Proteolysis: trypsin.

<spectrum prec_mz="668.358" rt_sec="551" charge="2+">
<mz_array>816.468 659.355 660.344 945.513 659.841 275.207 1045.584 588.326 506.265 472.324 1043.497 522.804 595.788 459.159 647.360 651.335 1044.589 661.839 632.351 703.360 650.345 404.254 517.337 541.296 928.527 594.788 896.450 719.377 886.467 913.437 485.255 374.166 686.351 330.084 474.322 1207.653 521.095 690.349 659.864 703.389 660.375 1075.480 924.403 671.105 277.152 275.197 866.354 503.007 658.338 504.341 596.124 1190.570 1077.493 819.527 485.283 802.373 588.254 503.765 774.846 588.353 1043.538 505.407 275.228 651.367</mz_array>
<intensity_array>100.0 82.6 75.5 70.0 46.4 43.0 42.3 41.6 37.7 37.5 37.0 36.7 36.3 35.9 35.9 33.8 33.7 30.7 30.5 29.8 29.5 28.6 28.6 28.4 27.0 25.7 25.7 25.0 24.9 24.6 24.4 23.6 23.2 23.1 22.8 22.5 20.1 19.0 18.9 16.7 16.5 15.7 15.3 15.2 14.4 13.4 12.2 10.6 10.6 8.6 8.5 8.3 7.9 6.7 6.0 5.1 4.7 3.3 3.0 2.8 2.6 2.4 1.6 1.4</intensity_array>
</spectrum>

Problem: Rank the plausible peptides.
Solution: QYVELADLEKK
Estimated probability: 0.99

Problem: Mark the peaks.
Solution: 275.21 -> y2, 404.25 -> y3, 517.34 -> y4, 632.35 -> y5, 703.39 -> y6, 816.47 -> y7, 945.51 -> y8, 1044.59 -> y9, 522.80 -> y9^2+, 1207.65 -> y10, 374.17 -> b3-NH3, 686.35 -> b6-H2O, 802.37 -> b7-NH3, 1043.50 -> b9-H2O, 659.36 -> parent-H2O^2+, 659.84 -> parent-NH3^2+, 1045.58 -> y9 isotope